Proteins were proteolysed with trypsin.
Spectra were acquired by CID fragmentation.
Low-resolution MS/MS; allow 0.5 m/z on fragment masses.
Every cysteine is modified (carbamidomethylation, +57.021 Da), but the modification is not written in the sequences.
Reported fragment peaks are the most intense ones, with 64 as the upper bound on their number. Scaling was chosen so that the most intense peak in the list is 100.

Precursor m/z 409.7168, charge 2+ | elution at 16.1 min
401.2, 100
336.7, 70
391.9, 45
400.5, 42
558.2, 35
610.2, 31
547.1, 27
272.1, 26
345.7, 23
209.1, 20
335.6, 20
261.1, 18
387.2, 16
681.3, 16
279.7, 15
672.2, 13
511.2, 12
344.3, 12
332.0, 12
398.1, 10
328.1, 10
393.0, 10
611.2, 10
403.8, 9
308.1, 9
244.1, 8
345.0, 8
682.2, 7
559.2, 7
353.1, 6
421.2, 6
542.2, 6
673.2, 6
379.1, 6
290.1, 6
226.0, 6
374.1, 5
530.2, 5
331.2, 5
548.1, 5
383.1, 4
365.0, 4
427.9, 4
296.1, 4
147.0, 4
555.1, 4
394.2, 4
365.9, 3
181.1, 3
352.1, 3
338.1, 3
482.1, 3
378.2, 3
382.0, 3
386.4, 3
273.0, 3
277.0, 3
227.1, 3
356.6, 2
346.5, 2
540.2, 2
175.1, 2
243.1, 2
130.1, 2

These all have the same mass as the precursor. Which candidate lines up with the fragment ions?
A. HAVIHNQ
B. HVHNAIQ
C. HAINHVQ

The answer is HAVIHNQ, option A.

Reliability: very high, 99%
Ion assignments:
y1: 147.0
a2: 181.1
b2: 209.1
y2-NH3: 244.1
y2: 261.1
b5++: 279.7
b3-H2O: 290.1
b3: 308.1
b6++: 336.7
y3: 398.1
precursor-H2O++: 400.5
b4: 421.2
y4: 511.2
b5-H2O: 540.2
b5: 558.2
b5 isotope: 559.2
y5: 610.2
y5 isotope: 611.2
b6: 672.2
b6 isotope: 673.2
y6: 681.3
y6 isotope: 682.2